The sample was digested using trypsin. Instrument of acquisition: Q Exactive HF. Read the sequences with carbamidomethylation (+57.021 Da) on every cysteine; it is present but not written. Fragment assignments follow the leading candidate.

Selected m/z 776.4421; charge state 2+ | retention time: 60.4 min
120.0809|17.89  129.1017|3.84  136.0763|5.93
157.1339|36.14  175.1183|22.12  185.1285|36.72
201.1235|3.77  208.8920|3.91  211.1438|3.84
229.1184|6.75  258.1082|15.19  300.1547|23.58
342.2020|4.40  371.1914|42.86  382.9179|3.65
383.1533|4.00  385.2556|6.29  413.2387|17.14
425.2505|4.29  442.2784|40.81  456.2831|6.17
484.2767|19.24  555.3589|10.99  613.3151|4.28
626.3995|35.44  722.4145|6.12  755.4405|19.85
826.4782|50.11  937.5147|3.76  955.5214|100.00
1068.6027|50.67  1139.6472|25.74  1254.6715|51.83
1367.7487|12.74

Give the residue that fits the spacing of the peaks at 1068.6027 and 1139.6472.
They sit 71.0445 apart, and that matches alanine (A) (residue mass 71.0371).

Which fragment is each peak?
a2 at 157.1339 | y1 at 175.1183 | b2 at 185.1285 | internal-ID-CO at 201.1235 | internal-PI at 211.1438 | internal-ID at 229.1184 | internal-IDA at 300.1547 | internal-LID at 342.2020 | internal-EALG at 371.1914 | y3 at 385.2556 | b4 at 413.2387 | y4-NH3 at 425.2505 | y4 at 442.2784 | a5 at 456.2831 | b5 at 484.2767 | y5 at 555.3589 | y6 at 626.3995 | y7 at 755.4405 | y8 at 826.4782 | y9-H2O at 937.5147 | y9 at 955.5214 | y10 at 1068.6027 | y11 at 1139.6472 | y12 at 1254.6715 | y13 at 1367.7487

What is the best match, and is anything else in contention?
ALIDAIEAEALGPIR - near certain, 99%

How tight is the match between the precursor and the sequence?
From the calculated m/z, 776.4407, an error of +1.8 ppm follows.

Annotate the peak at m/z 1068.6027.
That's y10 at m/z 1068.6027, in other words the last 10 residues (IEAEALGPIR), charge 1+.